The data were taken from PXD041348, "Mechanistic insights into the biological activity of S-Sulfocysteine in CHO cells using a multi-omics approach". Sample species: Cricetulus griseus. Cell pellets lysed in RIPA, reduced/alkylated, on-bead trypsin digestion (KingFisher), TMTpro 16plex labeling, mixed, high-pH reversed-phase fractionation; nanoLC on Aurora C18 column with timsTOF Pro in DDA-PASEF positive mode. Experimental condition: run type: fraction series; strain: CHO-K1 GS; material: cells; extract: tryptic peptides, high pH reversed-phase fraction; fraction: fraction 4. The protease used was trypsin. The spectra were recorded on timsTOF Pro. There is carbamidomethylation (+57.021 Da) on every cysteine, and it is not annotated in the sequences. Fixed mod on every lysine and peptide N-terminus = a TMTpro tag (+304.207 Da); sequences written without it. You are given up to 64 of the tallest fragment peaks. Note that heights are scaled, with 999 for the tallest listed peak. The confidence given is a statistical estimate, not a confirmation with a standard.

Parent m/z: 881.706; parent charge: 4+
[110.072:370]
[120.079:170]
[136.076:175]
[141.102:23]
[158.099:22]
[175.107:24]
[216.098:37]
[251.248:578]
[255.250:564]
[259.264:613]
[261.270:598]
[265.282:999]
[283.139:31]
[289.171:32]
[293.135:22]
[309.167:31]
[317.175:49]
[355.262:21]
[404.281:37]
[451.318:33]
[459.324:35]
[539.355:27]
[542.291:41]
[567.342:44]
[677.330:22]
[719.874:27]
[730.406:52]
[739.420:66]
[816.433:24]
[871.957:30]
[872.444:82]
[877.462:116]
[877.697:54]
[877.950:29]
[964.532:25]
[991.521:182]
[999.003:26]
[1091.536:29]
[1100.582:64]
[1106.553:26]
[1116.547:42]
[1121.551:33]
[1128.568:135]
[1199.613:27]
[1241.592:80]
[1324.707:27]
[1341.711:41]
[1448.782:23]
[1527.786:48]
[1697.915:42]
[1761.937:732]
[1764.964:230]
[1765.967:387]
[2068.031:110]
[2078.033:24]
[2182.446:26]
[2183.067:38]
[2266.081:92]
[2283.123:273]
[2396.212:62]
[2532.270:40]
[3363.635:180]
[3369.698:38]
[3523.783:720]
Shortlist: {"VYYFNHITNASQWERPSGGSSVGGSSK": "99%"}
Modified residues: only the fixed ones
Molecular formula: C144[13C]14H237N39[15N]4O48
Monoisotopic mass: 3522.7777 Da
Bond coverage: 14 of 26
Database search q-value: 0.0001
Neutral mass: 3522.795 Da
Identified fragments: 110.072 (immonium H) | 120.079 (immonium F) | 136.076 (immonium Y) | 404.281 (b1) | 451.318 (y1) | 539.355 (a2) | 567.342 (b2) | 719.874 (b9-H2O(2+)) | 730.406 (b3) | 739.420 (y5) | 871.957 (b12(2+)) | 877.462 (b4) | 991.521 (b5) | 999.003 (y17(2+)) | 1091.536 (y19(2+)) | 1100.582 (a6) | 1128.568 (b6) | 1199.613 (b17(2+)) | 1324.707 (b8-H2O) | 1448.782 (y13-H2O) | 1527.786 (b10) | 2068.031 (y18) | 2266.081 (y20-NH3) | 2283.123 (y20) | 2396.212 (y21) | 3523.783 (prec)